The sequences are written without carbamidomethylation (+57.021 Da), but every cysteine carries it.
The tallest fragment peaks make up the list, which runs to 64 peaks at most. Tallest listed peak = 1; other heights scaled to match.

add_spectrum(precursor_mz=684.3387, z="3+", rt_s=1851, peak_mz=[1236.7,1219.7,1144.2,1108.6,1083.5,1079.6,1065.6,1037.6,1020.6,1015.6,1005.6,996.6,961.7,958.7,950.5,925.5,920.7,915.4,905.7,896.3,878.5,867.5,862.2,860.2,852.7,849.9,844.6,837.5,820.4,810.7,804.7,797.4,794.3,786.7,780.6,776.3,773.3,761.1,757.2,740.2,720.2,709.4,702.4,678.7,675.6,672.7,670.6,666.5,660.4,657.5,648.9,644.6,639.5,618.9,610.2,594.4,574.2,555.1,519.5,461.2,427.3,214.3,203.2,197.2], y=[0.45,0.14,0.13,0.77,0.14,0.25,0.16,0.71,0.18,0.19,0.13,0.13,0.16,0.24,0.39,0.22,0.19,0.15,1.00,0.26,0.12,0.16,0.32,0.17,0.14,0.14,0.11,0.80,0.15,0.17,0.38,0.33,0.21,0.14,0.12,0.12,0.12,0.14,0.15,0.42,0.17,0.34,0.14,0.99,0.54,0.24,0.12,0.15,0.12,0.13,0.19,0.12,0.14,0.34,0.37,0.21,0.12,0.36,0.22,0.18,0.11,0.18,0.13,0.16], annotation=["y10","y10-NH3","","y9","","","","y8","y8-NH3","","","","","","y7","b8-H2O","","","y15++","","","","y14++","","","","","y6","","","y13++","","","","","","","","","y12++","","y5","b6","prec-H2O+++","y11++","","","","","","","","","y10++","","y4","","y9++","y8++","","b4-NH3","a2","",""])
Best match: QLSDEEIQASIQDYQKR
Confidence: 99%
Theoretical neutral mass: 2049.9967 Da
Mass error: -1.2 ppm
Explained intensity: 57%
Backbone bonds with an ion: 12 of 16
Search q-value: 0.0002

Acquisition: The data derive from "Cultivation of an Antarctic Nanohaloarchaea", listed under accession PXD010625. Recorded for this sample: run type: fraction series; organism: Candidatus Nanohaloarchaeum antarcticus with Halorubrum lacusprofundi (enrichment co-culture); material: cells (whole cell protein extract); extract: SDS-PAGE gel slice, in-gel trypsin digest; fraction: gel slice below 52 kDa. Digest: trypsin. MS/MS acquired on Orbitrap Fusion Lumos. Expect fragment mass errors of up to 0.5 m/z.